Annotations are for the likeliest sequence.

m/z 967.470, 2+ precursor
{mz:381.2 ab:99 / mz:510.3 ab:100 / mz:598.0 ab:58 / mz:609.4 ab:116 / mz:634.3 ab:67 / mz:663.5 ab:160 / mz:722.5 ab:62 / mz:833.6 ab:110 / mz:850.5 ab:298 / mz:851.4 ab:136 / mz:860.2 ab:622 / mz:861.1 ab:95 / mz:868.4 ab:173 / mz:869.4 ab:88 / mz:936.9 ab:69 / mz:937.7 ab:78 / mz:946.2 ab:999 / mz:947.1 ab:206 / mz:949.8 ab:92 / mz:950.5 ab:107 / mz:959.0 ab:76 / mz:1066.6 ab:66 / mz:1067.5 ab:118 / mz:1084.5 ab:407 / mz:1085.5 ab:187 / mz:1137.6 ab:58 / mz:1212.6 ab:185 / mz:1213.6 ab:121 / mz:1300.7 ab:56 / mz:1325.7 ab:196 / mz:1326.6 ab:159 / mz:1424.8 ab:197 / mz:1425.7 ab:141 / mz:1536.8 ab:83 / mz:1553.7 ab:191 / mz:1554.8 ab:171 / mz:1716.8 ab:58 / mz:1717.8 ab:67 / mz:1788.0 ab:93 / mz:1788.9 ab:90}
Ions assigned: y3+ +YAK = 381.2, y4+ +E = 510.3, y5+ +V = 609.4, y6+ +I = 722.5, y10+ = 1137.6, y11+ +Y = 1300.7, y14++ +VYR = 860.2, b5+ = 634.3, b7+ +YA = 868.4, b9+ +TD = 1084.5, b10+ +Q = 1212.6, b11+ +I = 1325.7, b11++ = 663.5, b12+ +V = 1424.8, b13+ +E = 1553.7, b14+ +Y = 1716.8, b15+ +A = 1788.0, y7-NH3+ = 833.6, b9-NH3+ = 1067.5, b10-H2O++ = 598.0, b13-NH3+ = 1536.8, b7-H2O+ or y7+ = 850.5, b7+ 13C = 869.4, b9+ 13C = 1085.5, b10+ 13C = 1213.6, b11+ 13C = 1326.6, b12+ 13C = 1425.7, b13+ 13C = 1554.8, b14+ 13C = 1717.8, b15+ 13C = 1788.9
Possible identities:
1. (carb)-GDVYRYATDQIVEYAK (confidence 0.85)
2. anything else (confidence 0.15)
Modifications: carbamylation on the N-terminus; Calculated monoisotopic mass: 1932.9218 Da; Backbone bonds with an ion: 11 of 15; Observed mass: 1932.925 Da

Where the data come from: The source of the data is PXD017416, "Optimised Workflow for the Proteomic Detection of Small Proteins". The sample analysed here came from Bacillus subtilis subsp. subtilis str. 168. Sample details: strain: 168 trp+; material: cells; extract: Lys-C digest; method: LTQ Orbitrap Elite, CID. Fragmentation = CID. The fragment scans are low resolution (about ±0.5 m/z).